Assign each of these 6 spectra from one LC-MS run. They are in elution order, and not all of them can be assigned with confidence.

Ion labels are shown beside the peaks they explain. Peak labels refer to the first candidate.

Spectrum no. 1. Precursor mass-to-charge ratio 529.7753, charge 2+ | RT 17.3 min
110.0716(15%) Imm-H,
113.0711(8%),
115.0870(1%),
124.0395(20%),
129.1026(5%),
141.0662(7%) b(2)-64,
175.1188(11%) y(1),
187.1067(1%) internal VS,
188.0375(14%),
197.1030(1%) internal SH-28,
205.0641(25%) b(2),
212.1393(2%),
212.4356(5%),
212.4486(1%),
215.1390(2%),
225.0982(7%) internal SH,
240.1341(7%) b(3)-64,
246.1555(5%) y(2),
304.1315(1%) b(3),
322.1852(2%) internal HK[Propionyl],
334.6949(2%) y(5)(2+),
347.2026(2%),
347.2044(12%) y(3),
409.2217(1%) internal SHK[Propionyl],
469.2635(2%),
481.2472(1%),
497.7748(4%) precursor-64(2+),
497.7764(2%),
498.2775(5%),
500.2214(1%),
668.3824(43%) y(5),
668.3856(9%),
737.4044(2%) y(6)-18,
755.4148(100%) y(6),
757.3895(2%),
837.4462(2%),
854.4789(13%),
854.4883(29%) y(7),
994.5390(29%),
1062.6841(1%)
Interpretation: GM[Oxidation]VSHK[Propionyl]TAR [90%]

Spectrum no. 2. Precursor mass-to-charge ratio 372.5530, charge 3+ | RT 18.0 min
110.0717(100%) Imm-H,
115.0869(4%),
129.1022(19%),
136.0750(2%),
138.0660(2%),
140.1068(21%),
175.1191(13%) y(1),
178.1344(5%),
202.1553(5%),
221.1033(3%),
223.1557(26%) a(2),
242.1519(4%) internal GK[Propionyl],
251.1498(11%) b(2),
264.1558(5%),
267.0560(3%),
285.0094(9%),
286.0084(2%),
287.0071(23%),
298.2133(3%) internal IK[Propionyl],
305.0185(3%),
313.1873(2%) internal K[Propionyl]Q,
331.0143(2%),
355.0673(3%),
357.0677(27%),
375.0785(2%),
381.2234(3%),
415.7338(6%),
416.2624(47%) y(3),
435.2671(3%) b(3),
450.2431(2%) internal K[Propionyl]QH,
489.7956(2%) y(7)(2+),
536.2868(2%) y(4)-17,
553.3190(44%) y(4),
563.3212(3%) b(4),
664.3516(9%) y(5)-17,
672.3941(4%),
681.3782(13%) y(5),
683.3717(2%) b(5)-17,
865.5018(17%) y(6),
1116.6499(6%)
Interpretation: HIK[Propionyl]QHGK[Propionyl]R [90%]

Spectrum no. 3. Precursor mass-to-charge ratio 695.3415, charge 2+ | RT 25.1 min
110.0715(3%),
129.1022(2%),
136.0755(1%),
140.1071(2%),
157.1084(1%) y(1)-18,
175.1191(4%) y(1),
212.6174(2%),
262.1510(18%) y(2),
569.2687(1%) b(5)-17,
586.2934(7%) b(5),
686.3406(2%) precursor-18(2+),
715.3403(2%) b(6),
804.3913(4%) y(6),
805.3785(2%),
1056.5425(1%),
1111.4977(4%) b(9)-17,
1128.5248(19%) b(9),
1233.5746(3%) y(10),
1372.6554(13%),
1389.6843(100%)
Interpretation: RNLSDEK[Propionyl]NDSR [85%]; alternatively something unlisted [15%]

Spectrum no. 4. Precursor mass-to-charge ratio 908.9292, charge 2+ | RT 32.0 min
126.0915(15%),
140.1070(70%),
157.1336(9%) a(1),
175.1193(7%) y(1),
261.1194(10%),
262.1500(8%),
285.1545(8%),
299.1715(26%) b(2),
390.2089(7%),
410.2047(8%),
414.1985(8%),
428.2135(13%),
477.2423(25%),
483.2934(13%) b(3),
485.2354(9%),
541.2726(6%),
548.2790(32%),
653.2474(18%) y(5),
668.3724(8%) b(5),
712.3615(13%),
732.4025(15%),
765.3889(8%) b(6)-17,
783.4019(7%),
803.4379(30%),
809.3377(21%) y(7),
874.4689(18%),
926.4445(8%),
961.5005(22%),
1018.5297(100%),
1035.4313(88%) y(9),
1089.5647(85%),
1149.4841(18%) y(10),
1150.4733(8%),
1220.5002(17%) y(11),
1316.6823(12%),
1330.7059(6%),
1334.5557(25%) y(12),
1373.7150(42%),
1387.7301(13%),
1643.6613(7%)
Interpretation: K[Propionyl]NK[Propionyl]NANPEGVC[Carbamidomethyl]TC[Carbamidomethyl]GR [90%]

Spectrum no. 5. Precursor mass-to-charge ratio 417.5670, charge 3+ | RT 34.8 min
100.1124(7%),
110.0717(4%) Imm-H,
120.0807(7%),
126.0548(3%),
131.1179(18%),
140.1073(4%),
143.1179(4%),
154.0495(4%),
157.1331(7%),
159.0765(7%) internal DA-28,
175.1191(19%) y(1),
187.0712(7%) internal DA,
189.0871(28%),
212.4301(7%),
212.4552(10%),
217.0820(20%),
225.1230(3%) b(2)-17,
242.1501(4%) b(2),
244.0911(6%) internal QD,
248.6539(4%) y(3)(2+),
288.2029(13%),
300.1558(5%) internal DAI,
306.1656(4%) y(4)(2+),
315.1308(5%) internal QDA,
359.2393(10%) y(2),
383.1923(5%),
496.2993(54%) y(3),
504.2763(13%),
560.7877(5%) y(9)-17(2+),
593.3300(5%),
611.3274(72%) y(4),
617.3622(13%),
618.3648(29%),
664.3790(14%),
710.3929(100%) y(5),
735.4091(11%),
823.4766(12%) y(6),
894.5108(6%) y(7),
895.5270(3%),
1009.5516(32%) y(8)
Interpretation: LQDAIVDHK[Propionyl]R [90%]

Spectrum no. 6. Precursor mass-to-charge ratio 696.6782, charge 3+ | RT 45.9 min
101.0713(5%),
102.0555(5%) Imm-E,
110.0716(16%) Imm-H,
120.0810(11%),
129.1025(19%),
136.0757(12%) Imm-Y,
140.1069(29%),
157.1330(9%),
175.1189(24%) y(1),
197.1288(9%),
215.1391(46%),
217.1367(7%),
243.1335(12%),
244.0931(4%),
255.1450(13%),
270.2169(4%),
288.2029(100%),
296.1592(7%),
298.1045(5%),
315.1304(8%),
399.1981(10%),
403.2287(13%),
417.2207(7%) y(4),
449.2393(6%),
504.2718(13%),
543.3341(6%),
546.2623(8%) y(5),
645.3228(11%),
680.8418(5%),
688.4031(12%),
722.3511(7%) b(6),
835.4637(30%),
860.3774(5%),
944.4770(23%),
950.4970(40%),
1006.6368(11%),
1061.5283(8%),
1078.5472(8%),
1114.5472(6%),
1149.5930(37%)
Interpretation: DLHGK[Propionyl]DLASATNYVEGNAR picked at isotope +1 [40%]; alternatively something unlisted [60%]

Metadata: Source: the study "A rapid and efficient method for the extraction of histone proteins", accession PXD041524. Biological source: Saccharomyces cerevisiae. Histones extracted with acidified ethanol and processed by filter-aided sample preparation; peptides separated on home-made C18 column, 56-min acetonitrile gradient, Easy nLC-1000 with Q Exactive HF, data-dependent top-15 HCD. The digesting enzyme was trypsin. Spectra from Q Exactive HF.